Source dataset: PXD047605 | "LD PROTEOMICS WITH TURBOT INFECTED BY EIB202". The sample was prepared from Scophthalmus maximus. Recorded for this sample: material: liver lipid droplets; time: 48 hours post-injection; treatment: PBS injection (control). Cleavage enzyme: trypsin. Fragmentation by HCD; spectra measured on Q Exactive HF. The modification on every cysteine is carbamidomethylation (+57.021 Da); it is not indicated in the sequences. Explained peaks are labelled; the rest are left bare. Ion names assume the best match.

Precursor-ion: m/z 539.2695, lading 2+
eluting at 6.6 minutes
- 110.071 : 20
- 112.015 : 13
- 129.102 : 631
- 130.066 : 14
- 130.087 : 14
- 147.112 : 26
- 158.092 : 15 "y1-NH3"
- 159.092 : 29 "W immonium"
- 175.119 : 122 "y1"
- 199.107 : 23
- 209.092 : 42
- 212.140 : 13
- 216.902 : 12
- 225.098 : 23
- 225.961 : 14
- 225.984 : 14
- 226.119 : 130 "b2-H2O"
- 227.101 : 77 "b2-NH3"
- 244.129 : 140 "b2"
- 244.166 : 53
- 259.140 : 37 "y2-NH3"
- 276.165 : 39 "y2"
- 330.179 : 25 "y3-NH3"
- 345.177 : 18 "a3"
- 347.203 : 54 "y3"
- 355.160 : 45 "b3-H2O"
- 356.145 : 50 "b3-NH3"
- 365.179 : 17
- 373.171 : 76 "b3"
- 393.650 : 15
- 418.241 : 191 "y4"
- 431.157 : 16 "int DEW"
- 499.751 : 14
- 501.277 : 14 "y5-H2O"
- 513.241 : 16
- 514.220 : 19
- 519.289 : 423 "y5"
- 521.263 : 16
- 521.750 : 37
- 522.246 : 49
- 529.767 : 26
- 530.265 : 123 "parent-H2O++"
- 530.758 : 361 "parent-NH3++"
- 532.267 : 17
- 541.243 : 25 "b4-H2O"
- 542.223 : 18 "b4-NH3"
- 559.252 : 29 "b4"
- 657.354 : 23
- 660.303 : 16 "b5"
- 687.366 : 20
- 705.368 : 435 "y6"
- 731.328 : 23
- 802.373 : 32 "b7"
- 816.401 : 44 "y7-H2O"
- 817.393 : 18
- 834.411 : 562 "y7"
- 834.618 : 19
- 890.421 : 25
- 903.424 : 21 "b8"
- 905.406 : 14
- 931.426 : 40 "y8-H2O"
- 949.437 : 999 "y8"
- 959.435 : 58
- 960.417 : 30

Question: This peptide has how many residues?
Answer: The peptide has 9 residues.

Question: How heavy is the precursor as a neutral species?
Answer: A neutral mass of 1076.524 Da follows from (m/z − 1.00728) × 2.

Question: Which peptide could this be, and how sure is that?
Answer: KDEWTAATR, firm

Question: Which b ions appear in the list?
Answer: b2, b3, b4, b5, b7 and b8.

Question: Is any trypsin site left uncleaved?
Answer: It contains 1, located after K1.

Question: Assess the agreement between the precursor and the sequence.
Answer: Theoretical m/z = 539.2698, thus error = -0.6 ppm.